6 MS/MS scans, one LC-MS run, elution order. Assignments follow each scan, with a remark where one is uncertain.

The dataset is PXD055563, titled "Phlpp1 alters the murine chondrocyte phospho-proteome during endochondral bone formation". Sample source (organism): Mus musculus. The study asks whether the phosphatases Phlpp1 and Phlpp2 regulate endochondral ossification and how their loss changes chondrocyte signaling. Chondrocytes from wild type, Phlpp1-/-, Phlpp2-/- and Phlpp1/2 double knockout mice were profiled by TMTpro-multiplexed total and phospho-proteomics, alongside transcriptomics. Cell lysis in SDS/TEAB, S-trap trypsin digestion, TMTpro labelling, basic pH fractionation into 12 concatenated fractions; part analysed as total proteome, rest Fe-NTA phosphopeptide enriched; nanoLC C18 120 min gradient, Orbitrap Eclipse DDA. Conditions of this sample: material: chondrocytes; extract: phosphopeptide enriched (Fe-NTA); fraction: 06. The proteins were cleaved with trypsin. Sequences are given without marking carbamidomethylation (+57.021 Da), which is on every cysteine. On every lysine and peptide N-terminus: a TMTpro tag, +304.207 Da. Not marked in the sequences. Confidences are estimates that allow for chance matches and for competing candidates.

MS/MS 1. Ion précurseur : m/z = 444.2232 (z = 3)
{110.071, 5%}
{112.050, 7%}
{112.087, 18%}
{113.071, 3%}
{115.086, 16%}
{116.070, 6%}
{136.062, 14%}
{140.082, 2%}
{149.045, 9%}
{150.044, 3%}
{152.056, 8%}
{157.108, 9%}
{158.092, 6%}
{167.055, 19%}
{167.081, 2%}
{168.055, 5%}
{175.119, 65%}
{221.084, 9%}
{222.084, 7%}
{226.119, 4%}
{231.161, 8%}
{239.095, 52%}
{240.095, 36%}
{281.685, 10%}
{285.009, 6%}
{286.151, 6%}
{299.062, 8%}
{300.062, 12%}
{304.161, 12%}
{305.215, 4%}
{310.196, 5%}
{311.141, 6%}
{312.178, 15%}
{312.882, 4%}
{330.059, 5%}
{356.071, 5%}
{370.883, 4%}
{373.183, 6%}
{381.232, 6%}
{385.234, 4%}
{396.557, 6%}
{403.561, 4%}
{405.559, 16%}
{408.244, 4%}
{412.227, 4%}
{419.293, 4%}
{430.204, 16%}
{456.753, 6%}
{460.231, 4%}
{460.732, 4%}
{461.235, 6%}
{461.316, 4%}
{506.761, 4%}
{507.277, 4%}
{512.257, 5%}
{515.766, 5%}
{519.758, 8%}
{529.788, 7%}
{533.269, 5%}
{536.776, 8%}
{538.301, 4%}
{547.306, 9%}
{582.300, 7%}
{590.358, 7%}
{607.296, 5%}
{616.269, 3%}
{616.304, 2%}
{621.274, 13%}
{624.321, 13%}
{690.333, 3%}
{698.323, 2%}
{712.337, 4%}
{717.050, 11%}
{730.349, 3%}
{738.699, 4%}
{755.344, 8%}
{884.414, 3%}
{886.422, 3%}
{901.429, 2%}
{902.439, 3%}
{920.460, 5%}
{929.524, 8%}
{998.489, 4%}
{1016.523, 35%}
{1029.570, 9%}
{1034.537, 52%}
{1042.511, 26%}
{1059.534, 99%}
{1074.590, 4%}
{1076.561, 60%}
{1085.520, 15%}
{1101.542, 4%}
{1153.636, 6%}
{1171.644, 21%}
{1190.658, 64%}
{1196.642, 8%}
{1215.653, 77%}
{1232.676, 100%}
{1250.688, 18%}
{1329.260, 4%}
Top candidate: no peptide assigned

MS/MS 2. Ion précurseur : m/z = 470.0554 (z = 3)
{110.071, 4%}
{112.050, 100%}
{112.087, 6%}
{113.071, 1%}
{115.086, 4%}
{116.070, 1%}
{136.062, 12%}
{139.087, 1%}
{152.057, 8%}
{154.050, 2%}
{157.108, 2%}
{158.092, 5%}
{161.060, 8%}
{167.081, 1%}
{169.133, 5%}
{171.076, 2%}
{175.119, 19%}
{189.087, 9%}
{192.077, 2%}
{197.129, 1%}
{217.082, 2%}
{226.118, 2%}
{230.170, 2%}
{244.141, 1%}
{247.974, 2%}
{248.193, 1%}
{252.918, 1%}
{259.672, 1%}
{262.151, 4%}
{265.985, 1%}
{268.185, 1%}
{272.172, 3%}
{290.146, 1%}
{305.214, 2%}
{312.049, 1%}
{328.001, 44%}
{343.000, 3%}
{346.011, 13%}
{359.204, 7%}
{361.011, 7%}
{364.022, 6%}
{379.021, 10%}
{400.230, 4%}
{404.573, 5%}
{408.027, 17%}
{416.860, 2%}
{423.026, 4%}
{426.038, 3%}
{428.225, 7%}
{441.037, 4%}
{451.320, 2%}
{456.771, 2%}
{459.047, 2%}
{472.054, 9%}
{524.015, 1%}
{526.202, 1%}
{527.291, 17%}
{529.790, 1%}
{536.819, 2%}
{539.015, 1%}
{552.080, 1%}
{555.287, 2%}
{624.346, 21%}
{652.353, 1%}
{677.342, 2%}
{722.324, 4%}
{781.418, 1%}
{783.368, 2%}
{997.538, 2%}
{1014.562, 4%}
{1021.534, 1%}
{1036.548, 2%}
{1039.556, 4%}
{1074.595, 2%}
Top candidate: not identified

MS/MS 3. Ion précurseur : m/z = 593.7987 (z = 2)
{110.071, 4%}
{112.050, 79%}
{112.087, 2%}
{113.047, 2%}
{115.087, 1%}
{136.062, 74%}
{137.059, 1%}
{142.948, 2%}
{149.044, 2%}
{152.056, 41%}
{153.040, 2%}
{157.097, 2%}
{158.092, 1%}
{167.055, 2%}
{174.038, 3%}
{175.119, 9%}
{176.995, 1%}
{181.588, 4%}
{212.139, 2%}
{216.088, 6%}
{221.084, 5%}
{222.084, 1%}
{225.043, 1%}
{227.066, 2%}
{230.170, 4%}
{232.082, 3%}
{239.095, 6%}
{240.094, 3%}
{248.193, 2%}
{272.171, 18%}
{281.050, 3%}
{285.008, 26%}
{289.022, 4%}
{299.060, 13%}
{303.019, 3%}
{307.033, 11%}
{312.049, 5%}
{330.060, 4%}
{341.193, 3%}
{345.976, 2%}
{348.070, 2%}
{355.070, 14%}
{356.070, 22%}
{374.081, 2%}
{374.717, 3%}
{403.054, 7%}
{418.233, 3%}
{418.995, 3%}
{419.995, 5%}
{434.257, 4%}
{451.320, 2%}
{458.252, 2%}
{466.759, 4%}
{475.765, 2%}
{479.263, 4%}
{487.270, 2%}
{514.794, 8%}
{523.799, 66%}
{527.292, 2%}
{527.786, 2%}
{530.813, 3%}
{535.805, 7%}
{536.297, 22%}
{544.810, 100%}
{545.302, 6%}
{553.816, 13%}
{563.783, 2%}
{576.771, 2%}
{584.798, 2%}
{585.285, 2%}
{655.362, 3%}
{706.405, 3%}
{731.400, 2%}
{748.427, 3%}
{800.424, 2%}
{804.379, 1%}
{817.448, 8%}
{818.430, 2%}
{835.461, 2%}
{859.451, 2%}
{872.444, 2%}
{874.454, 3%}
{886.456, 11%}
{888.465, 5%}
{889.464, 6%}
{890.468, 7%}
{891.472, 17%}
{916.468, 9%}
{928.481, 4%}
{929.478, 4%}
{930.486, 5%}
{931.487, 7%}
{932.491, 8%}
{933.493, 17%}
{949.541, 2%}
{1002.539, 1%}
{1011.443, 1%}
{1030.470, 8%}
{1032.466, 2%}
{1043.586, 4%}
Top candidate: EGTRS(+79.97)PR
Confidence in the match: 0.90
Competing matches: none
Fragment assignments:
175.119	y1
272.171	y2
434.257	b1
748.427	b4
374.717	b4^2+
158.092	y1-17
341.193	y3-98
655.362	y6-98
731.400	b4-17
817.448	b5-98
544.810	precursor-98^2+
584.798	precursor-18^2+
585.285	precursor-17^2+
112.087	imm(R-17)

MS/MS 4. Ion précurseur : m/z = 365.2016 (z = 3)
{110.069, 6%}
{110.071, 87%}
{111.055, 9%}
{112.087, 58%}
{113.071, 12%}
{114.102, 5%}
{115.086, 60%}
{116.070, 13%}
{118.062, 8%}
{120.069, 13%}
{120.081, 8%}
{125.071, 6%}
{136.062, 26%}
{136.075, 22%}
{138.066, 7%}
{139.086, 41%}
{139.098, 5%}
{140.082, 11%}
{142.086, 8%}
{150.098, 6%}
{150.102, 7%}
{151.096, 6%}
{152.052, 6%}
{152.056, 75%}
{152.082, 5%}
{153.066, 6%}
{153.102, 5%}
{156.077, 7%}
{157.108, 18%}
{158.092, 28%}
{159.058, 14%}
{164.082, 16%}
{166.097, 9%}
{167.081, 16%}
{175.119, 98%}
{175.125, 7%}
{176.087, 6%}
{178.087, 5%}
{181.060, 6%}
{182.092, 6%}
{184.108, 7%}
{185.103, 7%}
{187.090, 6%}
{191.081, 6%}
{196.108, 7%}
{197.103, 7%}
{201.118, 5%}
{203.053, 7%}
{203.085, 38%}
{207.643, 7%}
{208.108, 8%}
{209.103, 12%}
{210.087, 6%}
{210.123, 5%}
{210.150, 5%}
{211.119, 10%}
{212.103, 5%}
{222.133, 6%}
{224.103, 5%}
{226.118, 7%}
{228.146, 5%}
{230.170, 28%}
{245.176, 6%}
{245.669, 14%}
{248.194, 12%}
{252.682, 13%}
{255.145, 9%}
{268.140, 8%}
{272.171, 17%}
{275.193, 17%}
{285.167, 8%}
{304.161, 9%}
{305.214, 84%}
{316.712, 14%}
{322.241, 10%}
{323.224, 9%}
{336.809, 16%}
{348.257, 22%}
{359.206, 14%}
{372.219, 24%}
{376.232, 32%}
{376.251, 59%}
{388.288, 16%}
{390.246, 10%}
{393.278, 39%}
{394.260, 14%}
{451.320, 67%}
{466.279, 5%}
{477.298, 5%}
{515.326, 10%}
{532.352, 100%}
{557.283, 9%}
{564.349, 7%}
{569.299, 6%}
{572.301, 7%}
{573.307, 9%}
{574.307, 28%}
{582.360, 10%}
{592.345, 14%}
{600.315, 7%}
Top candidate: unassigned

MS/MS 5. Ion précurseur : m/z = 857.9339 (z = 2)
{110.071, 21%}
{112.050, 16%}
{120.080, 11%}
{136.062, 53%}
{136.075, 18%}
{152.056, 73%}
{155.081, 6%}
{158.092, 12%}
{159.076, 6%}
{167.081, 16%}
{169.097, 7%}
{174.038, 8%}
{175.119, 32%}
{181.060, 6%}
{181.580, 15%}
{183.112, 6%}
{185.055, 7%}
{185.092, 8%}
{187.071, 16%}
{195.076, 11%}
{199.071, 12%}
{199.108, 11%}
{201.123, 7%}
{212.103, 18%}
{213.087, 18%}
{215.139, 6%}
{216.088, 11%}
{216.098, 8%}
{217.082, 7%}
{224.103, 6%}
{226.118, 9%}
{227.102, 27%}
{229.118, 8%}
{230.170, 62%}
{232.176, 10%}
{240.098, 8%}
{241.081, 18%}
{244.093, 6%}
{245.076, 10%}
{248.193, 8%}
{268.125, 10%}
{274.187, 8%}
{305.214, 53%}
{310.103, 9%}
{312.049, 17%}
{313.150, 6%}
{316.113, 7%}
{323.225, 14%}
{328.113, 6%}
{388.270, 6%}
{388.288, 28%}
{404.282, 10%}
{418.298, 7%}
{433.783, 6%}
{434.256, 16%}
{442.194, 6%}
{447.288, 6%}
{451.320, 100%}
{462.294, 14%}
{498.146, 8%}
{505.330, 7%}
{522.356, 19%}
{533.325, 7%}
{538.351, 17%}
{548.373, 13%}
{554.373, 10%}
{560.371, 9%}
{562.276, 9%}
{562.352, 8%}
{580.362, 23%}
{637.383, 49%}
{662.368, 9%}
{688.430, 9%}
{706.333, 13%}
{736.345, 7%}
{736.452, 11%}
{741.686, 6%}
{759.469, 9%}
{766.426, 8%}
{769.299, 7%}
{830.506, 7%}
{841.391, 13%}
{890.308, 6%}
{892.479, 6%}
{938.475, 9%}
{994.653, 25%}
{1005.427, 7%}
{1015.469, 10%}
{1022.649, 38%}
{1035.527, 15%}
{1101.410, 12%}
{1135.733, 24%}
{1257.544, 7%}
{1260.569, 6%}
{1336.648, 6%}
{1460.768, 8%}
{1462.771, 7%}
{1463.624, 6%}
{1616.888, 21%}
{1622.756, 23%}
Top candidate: unassigned

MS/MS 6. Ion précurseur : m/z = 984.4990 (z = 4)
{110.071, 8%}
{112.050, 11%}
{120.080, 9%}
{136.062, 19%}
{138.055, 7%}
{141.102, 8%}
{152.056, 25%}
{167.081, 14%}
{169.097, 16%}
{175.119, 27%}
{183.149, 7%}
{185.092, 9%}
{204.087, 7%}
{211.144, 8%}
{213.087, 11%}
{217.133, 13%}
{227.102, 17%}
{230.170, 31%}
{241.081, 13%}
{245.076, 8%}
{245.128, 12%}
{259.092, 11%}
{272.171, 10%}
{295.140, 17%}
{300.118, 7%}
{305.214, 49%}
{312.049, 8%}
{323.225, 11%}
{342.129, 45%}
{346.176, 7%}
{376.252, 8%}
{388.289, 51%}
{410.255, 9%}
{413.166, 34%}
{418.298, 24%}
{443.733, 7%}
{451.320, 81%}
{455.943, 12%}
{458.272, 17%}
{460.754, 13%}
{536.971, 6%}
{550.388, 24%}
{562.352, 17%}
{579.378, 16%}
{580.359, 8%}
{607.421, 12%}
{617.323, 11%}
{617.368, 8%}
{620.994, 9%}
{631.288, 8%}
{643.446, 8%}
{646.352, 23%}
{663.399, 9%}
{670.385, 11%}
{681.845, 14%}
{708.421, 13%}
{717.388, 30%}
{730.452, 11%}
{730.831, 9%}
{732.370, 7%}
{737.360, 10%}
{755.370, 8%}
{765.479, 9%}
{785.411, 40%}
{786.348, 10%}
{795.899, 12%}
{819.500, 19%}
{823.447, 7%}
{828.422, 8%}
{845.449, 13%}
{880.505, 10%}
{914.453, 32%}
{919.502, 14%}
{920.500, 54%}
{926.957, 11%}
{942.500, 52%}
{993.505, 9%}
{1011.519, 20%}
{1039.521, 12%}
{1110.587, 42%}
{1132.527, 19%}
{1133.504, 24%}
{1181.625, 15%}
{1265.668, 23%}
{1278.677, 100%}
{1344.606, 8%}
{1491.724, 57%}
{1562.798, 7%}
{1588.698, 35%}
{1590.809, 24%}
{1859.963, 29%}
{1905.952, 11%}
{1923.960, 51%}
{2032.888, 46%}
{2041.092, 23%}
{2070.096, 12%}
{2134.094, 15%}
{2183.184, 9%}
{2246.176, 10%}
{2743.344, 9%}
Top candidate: LHDDEAM(+15.99)ETEKPLLPSQPAVS(+79.97)PQASTPVSR
Confidence in the match: 0.99
Competing matches: none
Fragment assignments:
175.119	y1
458.272	y4
646.352	y6
717.388	y7
845.449	y8
942.500	y9
418.298	b1
670.385	b3
785.411	b4
914.453	b5
1132.527	b7
631.288	b8^2+
1923.960	b11
2134.094	b13
828.422	y8-17
1011.519	y10-98
1110.587	y11-98
1181.625	y12-98
1278.677	y13-98
1590.809	y16-98
1344.606	b9-18
1859.963	b11-64
1905.952	b11-18
2070.096	b13-64
2183.184	b14-64
643.446	int KPL
663.399	int TEK
110.071	imm(H)
305.214	whole tag